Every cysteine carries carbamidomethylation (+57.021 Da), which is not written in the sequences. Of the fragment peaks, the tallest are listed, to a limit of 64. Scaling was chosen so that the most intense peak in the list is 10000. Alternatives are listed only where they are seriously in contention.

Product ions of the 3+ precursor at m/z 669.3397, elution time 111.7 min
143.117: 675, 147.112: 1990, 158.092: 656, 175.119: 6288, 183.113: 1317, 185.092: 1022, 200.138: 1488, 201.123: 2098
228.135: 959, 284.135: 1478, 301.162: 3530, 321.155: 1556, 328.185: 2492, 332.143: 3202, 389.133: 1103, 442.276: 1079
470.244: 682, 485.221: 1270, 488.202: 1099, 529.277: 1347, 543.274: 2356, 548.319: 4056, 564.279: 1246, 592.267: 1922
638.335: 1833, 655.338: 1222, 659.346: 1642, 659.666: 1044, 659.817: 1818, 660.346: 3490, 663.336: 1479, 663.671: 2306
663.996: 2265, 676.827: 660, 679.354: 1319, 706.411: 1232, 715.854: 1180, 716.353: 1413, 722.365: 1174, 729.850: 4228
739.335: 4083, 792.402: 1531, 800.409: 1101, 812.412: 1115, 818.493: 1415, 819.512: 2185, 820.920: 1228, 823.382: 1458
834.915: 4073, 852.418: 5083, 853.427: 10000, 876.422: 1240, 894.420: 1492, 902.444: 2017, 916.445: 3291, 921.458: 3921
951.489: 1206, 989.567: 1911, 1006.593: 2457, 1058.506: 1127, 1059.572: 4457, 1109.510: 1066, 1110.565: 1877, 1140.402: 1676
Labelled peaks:
- 175.12: y1+ +R
- 548.32: y4+ +PLY
- 679.35: y5+ +M
- 921.46: y8+ +GGQ
- 853.43: y15++
- 301.16: b3+ +SGR
- 328.19: b6++ +PTR
- 543.27: b10++
- 729.85: b14++
- 834.92: b16++ +PL
- 916.45: b17++ +Y
- 158.09: y1-NH3+
- 321.16: y2-NH3+
- 284.14: b3-NH3+
- 638.34: b6-NH3+
- 792.40: b8-NH3+
- 470.24: b9-NH3++
- 663.34: p-H2O+++
- 663.67: p-NH3+++
Candidate: SGRPTRPGFEGGQMPLYR
Est. probability: 0.90
Not ruled out: none
Elemental formula: C87H136N28O25S | Theoretical neutral mass: 2004.9952 Da | Explained intensity: 43% | Bonds covered: 7 of 17 | Residues the ladder does not order: S1-R3, P4-R6, P7-E10, G11-Q13, P15-L16

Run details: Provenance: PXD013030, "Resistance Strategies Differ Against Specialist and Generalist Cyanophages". Sample details: organism: Synechococcus; treatment: cyanophage infection. Digestion protease: trypsin. For these measurements the instrument was Q Exactive and fragmentation was done by HCD.